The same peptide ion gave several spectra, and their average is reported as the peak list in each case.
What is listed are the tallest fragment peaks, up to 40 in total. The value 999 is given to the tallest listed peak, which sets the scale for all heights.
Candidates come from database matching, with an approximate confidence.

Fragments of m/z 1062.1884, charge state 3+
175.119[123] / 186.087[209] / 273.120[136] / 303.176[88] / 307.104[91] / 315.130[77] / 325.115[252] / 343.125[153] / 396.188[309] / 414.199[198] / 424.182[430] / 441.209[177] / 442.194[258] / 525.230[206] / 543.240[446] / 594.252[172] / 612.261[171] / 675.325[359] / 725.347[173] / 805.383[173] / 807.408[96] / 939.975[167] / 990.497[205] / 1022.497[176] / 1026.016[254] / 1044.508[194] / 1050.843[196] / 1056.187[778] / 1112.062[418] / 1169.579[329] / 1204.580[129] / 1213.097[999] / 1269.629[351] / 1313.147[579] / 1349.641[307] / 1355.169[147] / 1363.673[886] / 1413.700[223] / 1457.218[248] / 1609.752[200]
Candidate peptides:
* QGSSVTSLSDTAATRIPYPTESQNYNLGAR (confidence 99%)
Modified residues: none
Calculated mass: 3183.5432 Da
Bonds covered: 17 of 29
Order not fixed by the main ion series: Q1-G2, S4-V5, T11-A12, R15-I16, P17-Y18, P19-E21, S22-Q23, N24-L27, G28-A29
What each peak is: 175.119 y(1), 186.087 b(2), 273.120 b(3), 303.176 y(3), 343.125 b(4)-17, 441.209 b(5)-18, 442.194 b(5)-17, 543.240 b(6)-17, 675.325 y(12)^2, 805.383 y(14)^2, 807.408 y(7), 939.975 y(16)^2, 990.497 y(17)^2, 1022.497 y(9), 1026.016 y(18)^2, 1056.187 precursor-18^3, 1112.062 y(20)^2, 1169.579 y(21)^2, 1204.580 y(22)-17^2, 1213.097 y(22)^2, 1269.629 y(23)^2, 1313.147 y(24)^2, 1349.641 y(12), 1355.169 y(25)-17^2, 1363.673 y(25)^2, 1609.752 y(14)

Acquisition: The sample was taken from Escherichia coli. Fragmentation technique: HCD.